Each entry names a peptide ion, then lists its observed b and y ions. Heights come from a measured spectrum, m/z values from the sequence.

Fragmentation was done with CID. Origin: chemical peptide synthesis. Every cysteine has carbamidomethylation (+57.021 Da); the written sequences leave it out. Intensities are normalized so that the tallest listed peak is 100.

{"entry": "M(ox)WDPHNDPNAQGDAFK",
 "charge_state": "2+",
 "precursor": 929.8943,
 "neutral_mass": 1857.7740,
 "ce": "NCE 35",
 "masses": [294.181, 334.122, 365.218, 449.149, 480.245, 537.267, 657.297, 665.325, 683.261, 705.823, 736.362, 747.789, 763.337, 783.307, 797.304, 850.405, 856.842, 912.331, 947.458, 1062.485, 1123.426, 1176.528, 1194.463, 1313.587, 1322.522, 1410.640, 1494.570, 1525.667, 1565.607],
 "heights": [1, 9, 8, 21, 1, 8, 7, 3, 5, 100, 4, 2, 8, 4, 7, 2, 8, 54, 70, 13, 1, 14, 3, 3, 5, 58, 7, 3, 2],
 "annotation": ["y2", "b2", "y3", "b3", "y4", "y5", "y12²⁺", "y6", "b5", "y13²⁺", "y7", "b13²⁺", "y14²⁺", "b14²⁺", "b6", "y8", "b15²⁺", "b7", "y9", "y10", "b9", "y11", "b10", "y12", "b11", "y13", "b13", "y14", "b14"]}

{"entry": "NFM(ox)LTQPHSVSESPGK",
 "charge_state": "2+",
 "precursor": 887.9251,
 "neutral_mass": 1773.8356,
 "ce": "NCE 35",
 "masses": [262.119, 301.187, 388.219, 409.154, 493.232, 517.262, 522.238, 604.294, 623.286, 683.852, 703.362, 751.344, 757.369, 790.394, 830.904, 848.397, 927.453, 985.456, 1024.506, 1072.488, 1152.564, 1171.556, 1253.612, 1258.589, 1366.696, 1387.631, 1474.663, 1513.732],
 "heights": [1, 5, 7, 11, 2, 2, 6, 14, 8, 1, 4, 8, 15, 12, 6, 2, 4, 7, 100, 4, 15, 13, 20, 2, 9, 11, 12, 2],
 "annotation": ["b2", "y3", "y4", "b3", "b8²⁺", "y5", "b4", "y6", "b5", "y13²⁺", "y7", "b6", "y14²⁺", "y8", "y15²⁺", "b7", "y9", "b8", "y10", "b9", "y11", "b10", "y12", "b11", "y13", "b12", "b13", "y14"]}

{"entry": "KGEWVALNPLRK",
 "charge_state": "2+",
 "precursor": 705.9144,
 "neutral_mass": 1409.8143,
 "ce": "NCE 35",
 "masses": [315.166, 455.795, 501.246, 513.351, 548.835, 554.811, 600.314, 613.356, 627.394, 632.862, 641.867, 671.351, 740.478, 784.435, 811.515, 898.478, 910.583, 995.531, 1096.663, 1108.615, 1225.705, 1264.716, 1282.727],
 "heights": [3, 1, 5, 15, 3, 2, 11, 7, 16, 18, 100, 6, 14, 8, 32, 7, 15, 1, 11, 3, 2, 2, 7],
 "annotation": ["b3", "y8²⁺", "b4", "y4", "y9²⁺", "b10²⁺", "b5", "y10²⁺", "y5", "b11²⁺", "y11²⁺", "b6", "y6", "b7", "y7", "b8", "y8", "b9", "y9", "b10", "y10", "b11", "y11"]}

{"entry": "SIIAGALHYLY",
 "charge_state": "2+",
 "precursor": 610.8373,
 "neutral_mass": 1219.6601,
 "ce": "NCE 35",
 "masses": [182.081, 201.123, 295.165, 314.207, 382.227, 385.245, 442.266, 458.229, 463.758, 510.779, 513.303, 520.300, 595.287, 626.387, 708.372, 763.446, 779.409, 836.430, 907.467, 926.509, 1020.551, 1039.594],
 "heights": [15, 6, 3, 9, 2, 8, 3, 4, 16, 30, 4, 62, 8, 2, 6, 11, 6, 24, 16, 39, 12, 100],
 "annotation": ["y1", "b2", "y2", "b3", "b8²⁺", "b4", "b5", "y3", "b9²⁺", "y9²⁺", "b6", "b10²⁺", "y4", "b7", "y5", "b8", "y6", "y7", "y8", "b9", "y9", "b10"]}

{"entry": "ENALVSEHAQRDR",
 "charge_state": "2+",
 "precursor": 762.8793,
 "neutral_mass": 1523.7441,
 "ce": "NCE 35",
 "masses": [244.093, 290.146, 315.130, 391.704, 428.214, 456.226, 499.742, 527.282, 540.259, 549.276, 574.306, 605.818, 614.314, 618.310, 641.337, 645.343, 675.823, 698.358, 743.357, 782.402, 880.416, 911.444, 951.453, 998.476, 1079.512, 1097.545, 1235.613, 1350.640],
 "heights": [2, 4, 10, 12, 5, 2, 8, 4, 5, 4, 2, 4, 1, 3, 11, 4, 6, 100, 4, 24, 5, 2, 7, 4, 3, 2, 9, 97],
 "annotation": ["b2", "y2", "b3", "y6²⁺", "b4", "y7²⁺", "y8²⁺", "b5", "b10²⁺", "y9²⁺", "y4", "y10²⁺", "b6", "b11²⁺", "y11²⁺", "y5", "b12²⁺", "y12²⁺", "b7", "y6", "b8", "y7", "b9", "y8", "b10", "y9", "b11", "b12"]}

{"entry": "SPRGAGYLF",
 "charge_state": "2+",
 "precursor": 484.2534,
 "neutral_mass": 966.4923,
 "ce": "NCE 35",
 "masses": [166.086, 279.170, 341.193, 345.172, 401.714, 442.234, 469.252, 526.273, 689.337, 783.415, 802.421],
 "heights": [32, 19, 2, 6, 100, 1, 5, 3, 47, 2, 82],
 "annotation": ["y1", "y2", "b3", "b7²⁺", "b8²⁺", "y3", "b5", "b6", "b7", "y7", "b8"]}

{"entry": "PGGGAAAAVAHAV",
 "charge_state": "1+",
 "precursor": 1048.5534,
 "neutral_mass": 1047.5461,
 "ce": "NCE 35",
 "masses": [340.162, 411.199, 482.236, 496.288, 553.273, 567.325, 638.362, 652.341, 709.399, 723.378, 837.458, 860.437, 894.479, 931.474, 951.501],
 "heights": [3, 4, 6, 3, 13, 5, 4, 22, 3, 24, 1, 73, 6, 100, 2],
 "annotation": ["b5", "b6", "b7", "y5", "b8", "y6", "y7", "b9", "y8", "b10", "y10", "b11", "y11", "b12", "y12"]}

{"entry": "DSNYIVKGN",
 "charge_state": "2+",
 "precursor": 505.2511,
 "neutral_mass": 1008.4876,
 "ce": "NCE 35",
 "masses": [190.082, 203.066, 317.109, 318.177, 347.200, 404.222, 410.714, 417.246, 439.224, 447.738, 480.173, 530.330, 593.257, 692.325, 693.393, 807.436, 820.420, 877.441],
 "heights": [7, 3, 11, 38, 3, 13, 4, 70, 3, 13, 57, 100, 35, 29, 38, 13, 9, 11],
 "annotation": ["y2", "b2", "b3", "y3", "y6²⁺", "y7²⁺", "b7²⁺", "y4", "b8²⁺", "y8²⁺", "b4", "y5", "b5", "b6", "y6", "y7", "b7", "b8"]}

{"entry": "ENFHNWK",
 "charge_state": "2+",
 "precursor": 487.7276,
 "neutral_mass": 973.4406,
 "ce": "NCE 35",
 "masses": [147.113, 244.093, 292.651, 333.192, 366.185, 391.161, 414.675, 423.206, 447.235, 528.220, 584.294, 642.263, 731.362, 828.342, 845.405],
 "heights": [11, 22, 11, 37, 36, 13, 9, 75, 100, 24, 84, 21, 82, 36, 3],
 "annotation": ["y1", "b2", "y4²⁺", "y2", "y5²⁺", "b3", "b6²⁺", "y6²⁺", "y3", "b4", "y4", "b5", "y5", "b6", "y6"]}